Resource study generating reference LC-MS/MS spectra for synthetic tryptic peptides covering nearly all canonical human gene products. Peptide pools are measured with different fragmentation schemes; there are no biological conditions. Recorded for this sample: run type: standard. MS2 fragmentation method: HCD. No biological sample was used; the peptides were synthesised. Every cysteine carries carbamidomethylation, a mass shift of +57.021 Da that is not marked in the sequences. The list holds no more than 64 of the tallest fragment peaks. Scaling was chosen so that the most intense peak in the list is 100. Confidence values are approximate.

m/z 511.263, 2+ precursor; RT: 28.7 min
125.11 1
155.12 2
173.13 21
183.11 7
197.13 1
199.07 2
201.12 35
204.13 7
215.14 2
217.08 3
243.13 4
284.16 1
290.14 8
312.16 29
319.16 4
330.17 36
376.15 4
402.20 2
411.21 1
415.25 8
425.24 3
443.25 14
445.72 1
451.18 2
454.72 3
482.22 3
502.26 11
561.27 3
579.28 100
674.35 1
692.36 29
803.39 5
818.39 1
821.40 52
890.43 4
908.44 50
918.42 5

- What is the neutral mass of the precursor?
  The neutral mass is 1020.511 Da, from (m/z − 1.00728) × 2.

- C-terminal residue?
  Residue: lysine (K).

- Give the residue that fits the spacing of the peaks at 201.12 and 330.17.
  Delta = 129.05; match: glutamate (E) (residue mass 129.04).

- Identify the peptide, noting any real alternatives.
  LSELPYDGK [0.99]

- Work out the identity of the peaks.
  579.28 -> y5 | 821.40 -> y7 | 908.44 -> y8 | 330.17 -> b3 | 201.12 -> b2 | 692.36 -> y6 | 312.16 -> b3-H2O | 173.13 -> a2 | 443.25 -> b4 | 502.26 -> precursor-H2O 2+ | 415.25 -> a4 | 290.14 -> y5 2+ | 183.11 -> b2-H2O | 204.13 -> y2 | 803.39 -> y7-H2O | 890.43 -> y8-H2O | 319.16 -> y3 | 376.15 -> PYD internal | 243.13 -> EL internal | 561.27 -> y5-H2O | 217.08 -> SE internal | 425.24 -> b4-H2O | 482.22 -> y4 | 454.72 -> y8 2+ | 402.20 -> y7-H2O 2+ | 215.14 -> EL-CO internal | 199.07 -> SE-H2O internal | 411.21 -> y7 2+ | 674.35 -> y6-H2O | 818.39 -> b7 | 445.72 -> y8-H2O 2+

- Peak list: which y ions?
  y2, y3, y4, y5, y6, y7 and y8.

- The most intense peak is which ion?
  That peak, m/z 579.28, is y5: the last 5 residues (PYDGK), charge 1+.

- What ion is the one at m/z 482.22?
  The ion observed at m/z 482.22 is y4. It represents the last 4 residues (YDGK), charge 1+.